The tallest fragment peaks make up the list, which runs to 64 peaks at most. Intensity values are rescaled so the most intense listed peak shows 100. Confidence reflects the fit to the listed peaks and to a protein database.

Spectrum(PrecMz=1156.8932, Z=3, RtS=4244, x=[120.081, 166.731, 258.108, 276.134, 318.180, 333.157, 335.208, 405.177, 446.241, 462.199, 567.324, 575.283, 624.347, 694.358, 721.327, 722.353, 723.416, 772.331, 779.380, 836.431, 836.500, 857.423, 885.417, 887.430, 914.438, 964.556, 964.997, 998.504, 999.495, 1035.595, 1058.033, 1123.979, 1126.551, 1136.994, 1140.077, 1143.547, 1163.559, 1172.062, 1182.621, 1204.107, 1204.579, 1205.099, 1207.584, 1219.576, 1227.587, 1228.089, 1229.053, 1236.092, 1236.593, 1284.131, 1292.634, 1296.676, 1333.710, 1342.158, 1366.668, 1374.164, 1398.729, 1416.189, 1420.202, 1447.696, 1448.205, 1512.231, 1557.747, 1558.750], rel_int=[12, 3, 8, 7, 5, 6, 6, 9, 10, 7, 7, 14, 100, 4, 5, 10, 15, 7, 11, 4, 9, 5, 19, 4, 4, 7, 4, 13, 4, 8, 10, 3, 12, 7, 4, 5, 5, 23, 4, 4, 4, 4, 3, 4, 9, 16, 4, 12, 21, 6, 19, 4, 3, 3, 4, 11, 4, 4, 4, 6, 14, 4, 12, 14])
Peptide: LGFQEFYIQGGDWGSLIC[Carbamidomethyl]TNM[Oxidation]AQLVPSHVKG
Reliability: almost certain, 99%
Formula: C156H234N40O46S2 | Monoisotopic mass: 3467.6642 Da | Share of listed intensity explained: 80% | Bonds covered: 16 of 30 | Protein: Epoxide hydrolase 1 (EPHX1, P07099) | Measured neutral mass: 3467.658 Da | Order taken from the database: L1-F3, G11-I17, C18-T19, P26-G31
Annotated peaks: 120.08 [immonium F], 258.11 [QE internal], 276.13 [FQ internal], 318.18 [b3], 333.16 [GFQ internal], 405.18 [FQE internal], 446.24 [b4], 462.20 [GFQE internal], 575.28 [b5], 624.35 [y6], 694.36 [a6], 722.35 [b6], 723.42 [y7], 779.38 [y14++], 836.50 [y8], 857.42 [a7], 885.42 [b7], 964.56 [y9], 998.50 [b8], 1035.60 [y10], 1126.55 [b9], 1143.55 [y21++], 1163.56 [y22-NH3++], 1172.06 [y22++], 1182.62 [y11], 1227.59 [y23-NH3++], 1228.09 [y23-NH3++ M+1], 1236.09 [y23++], 1236.59 [y23++ M+1], 1284.13 [y24-NH3++], 1292.63 [y24++], 1296.68 [y12], 1374.16 [y25++], 1447.70 [y26++], 1448.21 [y26++ M+1], 1512.23 [y27++], 1557.75 [y14], 1558.75 [y14 M+1]

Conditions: This one is from Homo sapiens. For these spectra the fragmentation method was HCD.